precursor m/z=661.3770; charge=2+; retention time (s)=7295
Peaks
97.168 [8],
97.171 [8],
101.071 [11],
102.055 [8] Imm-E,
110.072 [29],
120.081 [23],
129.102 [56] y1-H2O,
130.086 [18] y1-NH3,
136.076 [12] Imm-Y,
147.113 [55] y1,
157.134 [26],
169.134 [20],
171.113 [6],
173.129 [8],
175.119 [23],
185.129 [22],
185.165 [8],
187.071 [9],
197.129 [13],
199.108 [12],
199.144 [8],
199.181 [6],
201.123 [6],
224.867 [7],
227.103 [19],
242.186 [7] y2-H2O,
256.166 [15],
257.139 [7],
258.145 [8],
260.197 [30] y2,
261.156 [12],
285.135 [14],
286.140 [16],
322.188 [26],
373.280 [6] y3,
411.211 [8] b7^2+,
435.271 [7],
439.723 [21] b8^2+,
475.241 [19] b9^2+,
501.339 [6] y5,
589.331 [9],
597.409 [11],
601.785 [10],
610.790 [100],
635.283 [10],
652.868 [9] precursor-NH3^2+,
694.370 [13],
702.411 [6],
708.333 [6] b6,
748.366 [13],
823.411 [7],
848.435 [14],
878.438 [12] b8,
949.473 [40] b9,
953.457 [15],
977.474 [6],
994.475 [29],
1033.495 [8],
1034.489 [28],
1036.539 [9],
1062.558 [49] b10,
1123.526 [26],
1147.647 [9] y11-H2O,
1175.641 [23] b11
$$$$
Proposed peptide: RYSETAIGALLK, firm
Formula: C59H100N16O18 | Monoisotopic mass: 1320.7402 Da | Explained intensity: 36% | Backbone bonds with an ion: 6 of 11 | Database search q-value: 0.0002 | Source protein: C11.1, isoform A (c11.1, Q9W350) | Position in protein: 1494-1505 | Species: Drosophila melanogaster | Stretches of unproven order: R1-A6

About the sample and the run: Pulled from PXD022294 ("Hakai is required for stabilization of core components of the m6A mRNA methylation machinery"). In terms of species, the sample is from Drosophila melanogaster. Sample conditions: strain: S2R+; material: cells; genotype: control knockdown (lacZ dsRNA). The digest was prepared with trypsin. Peptides were fragmented with HCD and the spectra were recorded on Q Exactive Plus.